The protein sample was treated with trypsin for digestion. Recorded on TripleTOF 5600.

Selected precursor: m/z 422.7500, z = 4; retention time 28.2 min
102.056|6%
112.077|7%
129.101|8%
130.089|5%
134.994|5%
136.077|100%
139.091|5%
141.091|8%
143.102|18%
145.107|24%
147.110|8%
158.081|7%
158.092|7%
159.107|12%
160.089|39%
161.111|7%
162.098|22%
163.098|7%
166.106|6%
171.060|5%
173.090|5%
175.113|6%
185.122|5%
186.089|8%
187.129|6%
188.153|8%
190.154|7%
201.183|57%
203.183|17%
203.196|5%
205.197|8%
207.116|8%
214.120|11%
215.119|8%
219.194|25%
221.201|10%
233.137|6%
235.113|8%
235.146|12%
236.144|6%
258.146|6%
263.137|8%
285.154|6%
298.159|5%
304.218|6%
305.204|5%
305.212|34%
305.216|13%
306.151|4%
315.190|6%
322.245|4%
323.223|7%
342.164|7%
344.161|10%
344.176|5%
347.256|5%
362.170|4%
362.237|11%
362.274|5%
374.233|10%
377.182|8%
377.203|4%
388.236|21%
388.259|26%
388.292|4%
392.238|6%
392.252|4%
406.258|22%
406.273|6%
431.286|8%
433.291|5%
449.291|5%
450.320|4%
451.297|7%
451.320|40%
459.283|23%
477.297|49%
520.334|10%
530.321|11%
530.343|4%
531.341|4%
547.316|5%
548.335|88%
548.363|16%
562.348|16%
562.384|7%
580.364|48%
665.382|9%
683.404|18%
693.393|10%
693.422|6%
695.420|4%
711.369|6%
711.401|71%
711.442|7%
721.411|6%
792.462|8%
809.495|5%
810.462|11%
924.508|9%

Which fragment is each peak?
451.32 y1+ +K(itraq8) | 580.36 y2+ +E | 406.26 b1+ +(itraq8)-T | 477.30 b2+ +A | 548.34 b3+ +A | 711.40 b4+ +Y | 810.46 b5+ +V | 924.51 b6+ +N | 562.35 y2-H2O+ | 374.23 y4-NH3++ | 459.28 b2-H2O+ | 530.32 b3-H2O+ | 693.39 b4-H2O+ | 792.46 b5-H2O+ | 520.33 a3+ | 683.40 a4+ | 158.09 internal NA-CO | 186.09 internal NA | 214.12 internal VN | 235.15 internal YV-CO | 263.14 internal YV | 285.15 internal VNA | 377.18 internal YVN | 102.06 imm(E) | 136.08 imm(Y) | 305.21 whole tag

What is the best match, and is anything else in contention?
(itraq8)-TAAYVNAIEK(itraq8)
ID confidence: 99%
Other possibilities: none

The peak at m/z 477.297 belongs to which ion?
The ion b2+ accounts for m/z 477.297: the first 2 residues (TA), charge 1+.